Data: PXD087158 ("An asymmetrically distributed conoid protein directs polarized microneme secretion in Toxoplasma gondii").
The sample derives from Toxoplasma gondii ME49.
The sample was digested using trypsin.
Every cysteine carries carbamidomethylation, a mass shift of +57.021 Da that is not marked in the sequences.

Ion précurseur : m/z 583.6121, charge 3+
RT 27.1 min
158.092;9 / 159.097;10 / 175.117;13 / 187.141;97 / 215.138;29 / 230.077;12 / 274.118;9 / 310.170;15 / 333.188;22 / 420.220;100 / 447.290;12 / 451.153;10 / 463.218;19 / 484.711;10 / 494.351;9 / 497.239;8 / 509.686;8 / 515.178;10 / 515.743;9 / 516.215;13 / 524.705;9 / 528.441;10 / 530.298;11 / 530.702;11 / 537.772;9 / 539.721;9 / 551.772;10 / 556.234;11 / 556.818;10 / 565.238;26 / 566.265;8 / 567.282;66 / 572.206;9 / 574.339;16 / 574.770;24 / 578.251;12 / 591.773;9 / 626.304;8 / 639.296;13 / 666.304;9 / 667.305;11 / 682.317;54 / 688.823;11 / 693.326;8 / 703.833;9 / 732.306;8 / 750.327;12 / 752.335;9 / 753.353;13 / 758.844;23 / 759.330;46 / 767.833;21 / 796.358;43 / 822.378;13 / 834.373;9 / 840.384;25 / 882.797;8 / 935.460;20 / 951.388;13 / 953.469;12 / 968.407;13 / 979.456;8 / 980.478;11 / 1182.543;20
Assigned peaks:
158.092: y1-NH3
175.117: y1
215.138: b2
230.077: internal-ND
333.188: y3
420.220: y4
567.282: y5
591.773: b11++
639.296: y12++
682.317: y6
753.353: b7
758.844: y14-H2O++
759.330: y14-NH3++
796.358: y7
822.378: b8-H2O
840.384: b8
935.460: b9-H2O
953.469: b9
979.456: y9-NH3
1182.543: b11
Best candidate: TLQEHGSSLNDFSASR
Reliability: 0.99
Other contenders: nothing close
Modified residues: none; Elemental formula: C72H113N23O28; Precursor error: +1.1 ppm; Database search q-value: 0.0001; From protein: Uncharacterized protein (TGME49_275490, S8EZ80); Position in protein: 750-765; Order taken from the database: T1-L2, Q3-E4, H5-S7, A14-S15